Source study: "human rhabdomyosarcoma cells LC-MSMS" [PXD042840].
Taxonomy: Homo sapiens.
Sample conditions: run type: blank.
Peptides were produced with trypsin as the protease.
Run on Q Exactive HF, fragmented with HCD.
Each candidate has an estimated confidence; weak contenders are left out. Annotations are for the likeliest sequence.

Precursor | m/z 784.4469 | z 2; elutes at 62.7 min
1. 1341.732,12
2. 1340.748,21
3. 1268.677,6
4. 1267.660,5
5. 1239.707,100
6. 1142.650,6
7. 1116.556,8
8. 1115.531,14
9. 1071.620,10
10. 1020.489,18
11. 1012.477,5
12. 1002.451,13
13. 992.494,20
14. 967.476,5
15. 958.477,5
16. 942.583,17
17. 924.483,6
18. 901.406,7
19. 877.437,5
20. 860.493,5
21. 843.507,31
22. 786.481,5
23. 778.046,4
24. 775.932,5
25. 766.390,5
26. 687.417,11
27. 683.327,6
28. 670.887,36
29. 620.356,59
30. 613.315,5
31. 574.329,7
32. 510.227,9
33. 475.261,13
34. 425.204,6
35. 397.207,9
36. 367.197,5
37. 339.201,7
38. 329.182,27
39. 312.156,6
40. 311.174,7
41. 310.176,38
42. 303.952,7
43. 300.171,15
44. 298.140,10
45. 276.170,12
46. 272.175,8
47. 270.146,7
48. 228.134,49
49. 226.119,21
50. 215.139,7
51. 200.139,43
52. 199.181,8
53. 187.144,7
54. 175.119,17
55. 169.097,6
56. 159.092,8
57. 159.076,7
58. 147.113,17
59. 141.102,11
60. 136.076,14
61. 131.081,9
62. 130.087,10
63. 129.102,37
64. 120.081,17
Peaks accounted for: 175.119 = y(1), 475.261 = y(4), 574.329 = y(5), 687.417 = y(6), 786.481 = y(7), 843.507 = y(8), 942.583 = y(9), 1071.620 = y(10), 1142.650 = y(11), 1239.707 = y(12), 620.356 = y(12)++, 1340.748 = y(13), 670.887 = y(13)++, 228.134 = b(2), 329.182 = b(3), 311.174 = b(3)-H2O, 312.156 = b(3)-NH3, 200.139 = a(2), 775.932 = p-NH3++, 141.102 = PA-CO internal, 169.097 = PA internal, 187.144 = IT-CO internal, 215.139 = IT internal, 270.146 = TPA internal, 298.140 = PAE internal, 397.207 = PAEV internal
Best match: NITPAEVGVLVGKDR (very strong, 99%)
Molecular formula: C68H118N20O22 | Calculated monoisotopic mass: 1566.8730 Da | Matched intensity: 57% | Cleavages seen: 11 of 14 | From protein: Profilin-1 (PFN1, P07737) | Specificity: one end was not made by the enzyme | Residues the ladder does not order: N1-I2, G12-D14